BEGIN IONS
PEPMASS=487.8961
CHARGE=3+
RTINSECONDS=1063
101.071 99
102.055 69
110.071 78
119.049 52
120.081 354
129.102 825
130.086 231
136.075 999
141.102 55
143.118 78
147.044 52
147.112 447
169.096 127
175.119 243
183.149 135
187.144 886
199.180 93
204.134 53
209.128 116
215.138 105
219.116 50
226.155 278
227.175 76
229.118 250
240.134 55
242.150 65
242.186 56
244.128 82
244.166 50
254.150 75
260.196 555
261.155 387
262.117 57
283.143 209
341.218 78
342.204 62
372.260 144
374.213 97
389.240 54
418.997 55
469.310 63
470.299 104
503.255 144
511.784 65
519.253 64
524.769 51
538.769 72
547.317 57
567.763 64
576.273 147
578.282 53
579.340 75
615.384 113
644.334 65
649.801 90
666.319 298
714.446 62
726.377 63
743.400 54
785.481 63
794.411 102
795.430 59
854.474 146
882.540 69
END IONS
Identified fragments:
- 175.119: y1+ +R
- 374.213: y3+ +AQ
- 503.255: y4+ +E
- 666.319: y5+ +Y
- 794.411: y6+ +K
- 519.253: y8++ +NE
- 576.273: y9++ +N
- 649.801: y10++ +F
- 567.763: y9-NH3++
- 283.143: a2+
- 101.071: imm. Q
- 102.055: imm. E
- 120.081: imm. F
- 136.075: imm. Y
Top candidate: YFNNEKYEAQR - 0.99
Modified residues: none | Formula: C65H92N18O21 | Calculated monoisotopic mass: 1460.6684 Da | Precursor mass error: -1.3 ppm | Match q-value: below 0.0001 | From protein: Iron-sulfur clusters transporter ABCB7, mitochondrial (Abcb7, Q704E8) | Protein's organism: Rattus norvegicus | Observed mass: 1460.666 Da | Order taken from the database: N4-E5, A9-Q10

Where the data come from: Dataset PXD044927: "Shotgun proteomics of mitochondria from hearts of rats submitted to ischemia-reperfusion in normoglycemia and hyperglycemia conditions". Source organism: Rattus norvegicus. Conditions of this sample: material: cardiac mitochondria; treatment: ex vivo ischemia-reperfusion; medium: hyperglycemic Krebs-Henseleit buffer. Protease used: trypsin. The instrument used was Q Exactive HF.